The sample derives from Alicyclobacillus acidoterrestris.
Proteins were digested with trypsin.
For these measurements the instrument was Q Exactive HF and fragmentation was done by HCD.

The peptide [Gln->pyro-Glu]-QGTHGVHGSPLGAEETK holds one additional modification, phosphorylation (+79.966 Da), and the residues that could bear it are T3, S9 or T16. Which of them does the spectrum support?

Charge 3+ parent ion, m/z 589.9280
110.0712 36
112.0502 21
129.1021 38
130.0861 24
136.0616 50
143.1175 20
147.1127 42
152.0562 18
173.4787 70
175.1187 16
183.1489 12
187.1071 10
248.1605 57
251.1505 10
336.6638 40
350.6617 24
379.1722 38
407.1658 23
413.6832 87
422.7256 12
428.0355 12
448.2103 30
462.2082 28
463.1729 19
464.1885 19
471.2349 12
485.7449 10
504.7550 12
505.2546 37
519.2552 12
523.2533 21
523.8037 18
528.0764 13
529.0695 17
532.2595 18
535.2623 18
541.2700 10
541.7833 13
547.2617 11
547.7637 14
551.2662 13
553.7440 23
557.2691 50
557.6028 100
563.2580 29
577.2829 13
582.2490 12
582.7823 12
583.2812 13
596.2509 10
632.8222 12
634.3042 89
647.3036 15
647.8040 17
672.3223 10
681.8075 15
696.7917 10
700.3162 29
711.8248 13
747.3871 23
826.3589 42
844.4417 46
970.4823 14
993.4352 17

Looking at b8²⁺ at 379.1722, b6 at 563.2580 and b7 at 700.3162, the match is with S9, not with T3. Ion evidence (y2 at 248.1605, y6 at 634.3042 and y8 at 844.4417) fits S9, not T16. [Gln->pyro-Glu]-QGTHGVHGS[Phospho]PLGAEETK, modified at S9.

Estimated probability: 0.99
Assignments: 557.6028 (parent-H3PO4³⁺ isotope), 634.3042 (y6), 413.6832 (b9-H3PO4²⁺), 248.1605 (y2), 557.2691 (parent-H3PO4³⁺), 844.4417 (y8), 147.1127 (y1), 826.3589 (b9-H3PO4), 129.1021 (y1-H2O), 379.1722 (b8²⁺), 110.0712 (H immonium), 700.3162 (b7), 563.2580 (b6), 462.2082 (b10-H3PO4²⁺), 350.6617 (b7²⁺), 130.0861 (y1-NH3), 407.1658 (b4), 747.3871 (y7), 464.1885 (b5), 535.2623 (a6), 993.4352 (y9-H2O), 647.8040 (b14-H3PO4²⁺ isotope), 647.3036 (b14-H3PO4²⁺), 547.7637 (b12-H3PO4²⁺ isotope), 970.4823 (y10-H3PO4), 583.2812 (b13-H3PO4²⁺ isotope), 711.8248 (b15-H3PO4²⁺), 577.2829 (y5), 582.7823 (b13-H3PO4²⁺), 422.7256 (y8²⁺), 547.2617 (b12-H3PO4²⁺), 596.2509 (b12²⁺), 672.3223 (a7), 485.7449 (y10-H3PO4²⁺)